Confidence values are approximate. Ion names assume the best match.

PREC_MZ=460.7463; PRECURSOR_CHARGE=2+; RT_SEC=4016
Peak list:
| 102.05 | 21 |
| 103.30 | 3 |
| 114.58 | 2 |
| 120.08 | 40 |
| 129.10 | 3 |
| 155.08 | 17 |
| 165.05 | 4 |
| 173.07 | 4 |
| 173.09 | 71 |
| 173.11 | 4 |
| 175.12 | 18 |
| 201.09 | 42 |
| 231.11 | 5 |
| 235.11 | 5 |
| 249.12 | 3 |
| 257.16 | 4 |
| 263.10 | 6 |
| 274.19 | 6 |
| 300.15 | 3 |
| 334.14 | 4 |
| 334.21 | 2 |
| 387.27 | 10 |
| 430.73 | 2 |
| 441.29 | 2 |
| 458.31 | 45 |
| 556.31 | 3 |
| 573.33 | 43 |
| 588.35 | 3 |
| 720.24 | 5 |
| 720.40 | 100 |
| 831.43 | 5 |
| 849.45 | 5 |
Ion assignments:
y(1)+: 175.12
y(2)+: 274.19
y(3)+: 387.27
y(4)+: 458.31
y(5)+: 573.33
y(6)+: 720.40
y(7)+: 849.45
b(2)+: 201.09
y(2)-NH3+: 257.16
y(4)-NH3+: 441.29
y(5)-NH3+: 556.31
y(7)-H2O+: 831.43
a(2)+: 173.09
int(FD-CO): 235.11
int(FD): 263.10
int(DAL): 300.15
int(FDA): 334.14
Imm-E: 102.05
Imm-F: 120.08
First choice: AEFDALVR
Est. probability: 99%
Not ruled out: nothing close
PTMs: none; Precursor mass error: +1.9 ppm; Cleavages seen: 7 of 7; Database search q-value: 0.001; Order not shown by the fragments: none

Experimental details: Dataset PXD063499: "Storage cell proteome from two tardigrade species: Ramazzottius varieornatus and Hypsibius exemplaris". Species in the dataset: Ramazzottius varieornatus and Hypsibius exemplaris. Experimental condition: material: storage cells; treatment: starved 48 h. Enzyme used for proteolysis: trypsin. The peptide ions were fragmented by HCD; the mass spectrometer was Orbitrap Exploris 480.